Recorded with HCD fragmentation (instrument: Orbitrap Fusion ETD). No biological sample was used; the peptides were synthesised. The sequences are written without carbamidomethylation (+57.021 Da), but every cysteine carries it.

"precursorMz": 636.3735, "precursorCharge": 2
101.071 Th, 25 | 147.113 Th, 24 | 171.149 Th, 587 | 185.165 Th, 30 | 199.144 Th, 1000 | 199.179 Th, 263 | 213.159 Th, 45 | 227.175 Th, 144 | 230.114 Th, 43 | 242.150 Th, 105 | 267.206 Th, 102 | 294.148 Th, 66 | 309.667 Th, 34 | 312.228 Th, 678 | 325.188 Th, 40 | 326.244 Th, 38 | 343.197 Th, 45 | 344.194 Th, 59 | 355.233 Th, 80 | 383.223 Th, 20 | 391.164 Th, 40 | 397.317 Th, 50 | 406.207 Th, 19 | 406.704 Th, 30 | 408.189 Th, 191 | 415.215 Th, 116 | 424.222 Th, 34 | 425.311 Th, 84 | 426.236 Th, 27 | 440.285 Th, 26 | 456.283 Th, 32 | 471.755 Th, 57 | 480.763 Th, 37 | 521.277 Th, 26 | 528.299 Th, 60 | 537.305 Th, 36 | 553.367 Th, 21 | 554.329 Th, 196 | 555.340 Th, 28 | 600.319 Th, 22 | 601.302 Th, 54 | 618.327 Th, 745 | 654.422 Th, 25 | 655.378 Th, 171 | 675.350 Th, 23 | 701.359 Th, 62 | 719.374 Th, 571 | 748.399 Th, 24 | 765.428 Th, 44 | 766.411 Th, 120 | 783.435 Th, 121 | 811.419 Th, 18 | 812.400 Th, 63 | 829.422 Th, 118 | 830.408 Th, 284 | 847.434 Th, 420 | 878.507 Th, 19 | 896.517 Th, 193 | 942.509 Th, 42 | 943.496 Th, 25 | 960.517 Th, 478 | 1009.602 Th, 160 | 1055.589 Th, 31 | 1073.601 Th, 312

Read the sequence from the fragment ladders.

The precursor has m/z 636.3735 and charge 2+, which gives a neutral mass of 1270.732 Da.

The y ions, taken from the C-terminus, build up from water plus a proton (19.018):
y1 147.113: +128.095 = K
y2 294.148: +147.035 = M(+15.99)
y3 408.189: +114.041 = N
y4 521.277: +113.088 = L/I
y5 618.327: +97.050 = P
y6 719.374: +101.047 = T
y7 847.434: +128.060 = Q
y8 960.517: +113.083 = L/I
y9 1073.601: +113.084 = L/I
Delta (MH+ - last y): 198.14 = maybe V + V

From a start of one proton (1.007), the b ions read from the N-terminal end:
b2 199.144: +198.137 = maybe V + V
b3 312.228: +113.084 = L/I
b4 425.311: +113.083 = L/I
b5 553.367: +128.056 = Q
b6 654.422: +101.055 = T

What the steps support is <gap 198.137>LLQTPLNM[+15.9949]K; they leave the rest open. L = Leu or Ile.

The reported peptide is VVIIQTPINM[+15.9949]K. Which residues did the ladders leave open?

198.137: VV, 198.137 by calculation
Calculated mass 1270.732 Da; observed 1270.732 Da.

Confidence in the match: 0.99
Annotated peaks: 199.144 (b2), 618.327 (y5), 312.228 (b3), 171.149 (a2), 719.374 (y6), 960.517 (y8), 847.434 (y7), 1073.601 (y9), 830.408 (y7-NH3), 199.179 (internal-II-CO), 554.329 (y5-CH4SO), 896.517 (y8-CH4SO), 408.189 (y3), 655.378 (y6-CH4SO), 1009.602 (y9-CH4SO), 227.175 (internal-II), 783.435 (y7-CH4SO), 829.422 (y7-H2O), 415.215 (y7-H2O 2+), 242.150 (internal-IQ), 425.311 (b4), 355.233 (internal-IIQ), 294.148 (y2), 701.359 (y6-H2O), 528.299 (y9-H2O 2+), 344.194 (y3-CH4SO), 471.755 (y8-H2O 2+), 601.302 (y5-NH3), 397.317 (a4), 213.159 (internal-VI), 343.197 (internal-IQT), 230.114 (internal-QT), 942.509 (y8-H2O), 325.188 (internal-PIN), 391.164 (y3-NH3), 326.244 (internal-VII), 480.763 (y8 2+), 537.305 (y9 2+), 309.667 (y5 2+), 424.222 (y7 2+), 456.283 (internal-IIQT), 1055.589 (y9-H2O), 185.165 (internal-VI-CO), 555.340 (y5-CH4SO iso1), 426.236 (internal-TPIN), 521.277 (y4), 943.496 (y8-NH3), 654.422 (b6), 101.071 (Imm-Q), 147.113 (y1), 553.367 (b5)